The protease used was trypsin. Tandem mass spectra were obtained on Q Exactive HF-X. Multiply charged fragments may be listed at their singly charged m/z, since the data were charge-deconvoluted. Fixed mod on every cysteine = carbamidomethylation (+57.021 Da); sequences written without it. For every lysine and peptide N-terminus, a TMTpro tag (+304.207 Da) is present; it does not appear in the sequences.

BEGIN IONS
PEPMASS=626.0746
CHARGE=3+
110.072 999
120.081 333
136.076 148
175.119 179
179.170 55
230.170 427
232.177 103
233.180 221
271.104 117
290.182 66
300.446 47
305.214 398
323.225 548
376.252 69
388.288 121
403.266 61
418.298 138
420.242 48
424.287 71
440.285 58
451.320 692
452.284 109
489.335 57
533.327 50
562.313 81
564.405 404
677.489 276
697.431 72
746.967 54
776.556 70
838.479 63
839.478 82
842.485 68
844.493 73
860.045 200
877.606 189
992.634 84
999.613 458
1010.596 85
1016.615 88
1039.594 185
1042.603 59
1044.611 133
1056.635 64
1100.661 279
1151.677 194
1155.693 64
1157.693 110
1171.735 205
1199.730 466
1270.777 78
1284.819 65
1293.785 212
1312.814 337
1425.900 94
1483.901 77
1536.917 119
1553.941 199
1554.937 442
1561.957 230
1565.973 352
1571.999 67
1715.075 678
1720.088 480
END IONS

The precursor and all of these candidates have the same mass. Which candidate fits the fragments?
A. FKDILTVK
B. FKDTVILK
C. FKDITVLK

Candidate B, FKDTVILK. Looking at matched b and y ions, we get 6 for A, 12 for B and 8 for C.

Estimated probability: 98%
Assigned peaks: [(451.320, "y1"), (564.405, "y2"), (677.489, "y3"), (776.556, "y4"), (877.606, "y5"), (992.634, "y6"), (452.284, "b1"), (999.613, "b3"), (1100.661, "b4"), (1199.730, "b5"), (1312.814, "b6"), (1425.900, "b7"), (424.287, "a1"), (1171.735, "a5"), (1284.819, "a6"), (120.081, "immonium F"), (305.214, "cleaved tag")]